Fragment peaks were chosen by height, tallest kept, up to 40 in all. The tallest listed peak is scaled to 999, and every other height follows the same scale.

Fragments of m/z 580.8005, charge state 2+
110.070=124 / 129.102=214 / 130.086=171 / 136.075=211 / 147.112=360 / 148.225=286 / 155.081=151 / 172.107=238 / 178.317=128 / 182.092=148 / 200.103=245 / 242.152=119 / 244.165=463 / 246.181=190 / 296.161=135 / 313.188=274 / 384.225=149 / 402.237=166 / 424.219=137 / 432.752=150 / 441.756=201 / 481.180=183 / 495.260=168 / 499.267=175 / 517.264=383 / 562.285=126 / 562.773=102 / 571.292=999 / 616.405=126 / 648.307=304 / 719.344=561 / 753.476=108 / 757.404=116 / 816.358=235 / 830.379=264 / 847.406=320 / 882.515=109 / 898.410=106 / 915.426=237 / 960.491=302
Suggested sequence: YDEHTAVVVK (prob. 99%)
Mods: none
Error: -0.8 ppm
Cleavages seen: 7 of 9
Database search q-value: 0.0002
Residues whose order the peaks leave open: T5-V7
Peak identities: 110.07: imm H | 129.10: y1-H2O+ | 130.09: y1-NH3+ | 136.08: imm Y | 147.11: y1+ | 246.18: y2+ | 432.75: y8-H2O++ | 441.76: y8++ | 499.27: y9++ | 616.41: y6+ | 753.48: y7+ | 816.36: b7+ | 882.52: y8+ | 915.43: b8+

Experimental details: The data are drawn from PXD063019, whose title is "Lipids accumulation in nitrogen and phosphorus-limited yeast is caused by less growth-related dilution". The study's record names Yarrowia lipolytica and Rhodotorula toruloides. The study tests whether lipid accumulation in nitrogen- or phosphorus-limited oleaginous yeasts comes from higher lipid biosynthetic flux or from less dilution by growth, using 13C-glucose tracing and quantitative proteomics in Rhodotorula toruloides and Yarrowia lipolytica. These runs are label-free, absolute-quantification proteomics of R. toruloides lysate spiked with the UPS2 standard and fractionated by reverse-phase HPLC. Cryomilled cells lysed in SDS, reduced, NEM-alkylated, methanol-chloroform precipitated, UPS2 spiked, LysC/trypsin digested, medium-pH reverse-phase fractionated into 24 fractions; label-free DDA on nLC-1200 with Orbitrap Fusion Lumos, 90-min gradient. Conditions of this sample: strain: IFO0880; material: cells; method: label-free data-dependent acquisition, Orbitrap Fusion Lumos. The protein sample was treated with trypsin for digestion. Fragmentation was carried out by HCD.